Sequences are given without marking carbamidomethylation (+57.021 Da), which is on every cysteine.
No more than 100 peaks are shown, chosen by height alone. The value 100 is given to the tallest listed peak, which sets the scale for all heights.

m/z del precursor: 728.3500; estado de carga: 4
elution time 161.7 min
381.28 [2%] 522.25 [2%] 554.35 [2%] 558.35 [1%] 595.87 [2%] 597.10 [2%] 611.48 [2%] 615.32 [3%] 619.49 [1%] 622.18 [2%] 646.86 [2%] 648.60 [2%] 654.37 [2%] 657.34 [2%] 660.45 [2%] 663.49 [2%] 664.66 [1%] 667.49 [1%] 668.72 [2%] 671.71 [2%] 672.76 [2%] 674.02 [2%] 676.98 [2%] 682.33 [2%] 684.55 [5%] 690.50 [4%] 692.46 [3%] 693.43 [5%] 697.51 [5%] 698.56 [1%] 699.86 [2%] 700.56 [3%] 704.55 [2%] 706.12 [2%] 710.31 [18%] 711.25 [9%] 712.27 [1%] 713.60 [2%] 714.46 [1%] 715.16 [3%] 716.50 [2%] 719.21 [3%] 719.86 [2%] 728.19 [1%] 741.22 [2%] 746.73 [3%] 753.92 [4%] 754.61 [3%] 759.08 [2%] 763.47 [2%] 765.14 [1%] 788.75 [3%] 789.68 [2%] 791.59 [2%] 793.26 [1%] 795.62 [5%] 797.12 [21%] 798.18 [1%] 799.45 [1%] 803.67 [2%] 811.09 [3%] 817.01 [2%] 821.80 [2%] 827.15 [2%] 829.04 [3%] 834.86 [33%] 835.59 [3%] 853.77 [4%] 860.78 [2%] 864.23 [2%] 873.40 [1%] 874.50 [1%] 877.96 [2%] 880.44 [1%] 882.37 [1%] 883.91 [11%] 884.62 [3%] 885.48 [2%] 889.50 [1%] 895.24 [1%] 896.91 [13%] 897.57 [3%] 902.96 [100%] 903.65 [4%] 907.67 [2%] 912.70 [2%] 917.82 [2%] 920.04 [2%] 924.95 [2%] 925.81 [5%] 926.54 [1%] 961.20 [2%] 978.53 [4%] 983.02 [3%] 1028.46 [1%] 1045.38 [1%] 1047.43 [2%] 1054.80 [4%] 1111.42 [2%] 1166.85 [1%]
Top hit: GFGFIER(+10)EDGSDVFVHFSAIAEDGYK(+8)
ID confidence: 99%
Elemental formula: C120[13C]12H186N26[15N]6O42; Calculated monoisotopic mass: 2909.3627 Da; Precursor error: +2.8 ppm; Share of listed intensity explained: 50%; Organism: Staphylococcus aureus
Fragment matches:
690.50	y6
896.91	y16++
983.02	y18++
797.12	y21+++
834.86	y22+++
883.91	y23+++
902.96	y24+++
710.31	b13++

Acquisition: organism=Staphylococcus aureus subsp. aureus str. Newman. Proteolytic enzyme: trypsin. The fragmentation method was CID. The fragment scans are low resolution (about ±0.5 m/z).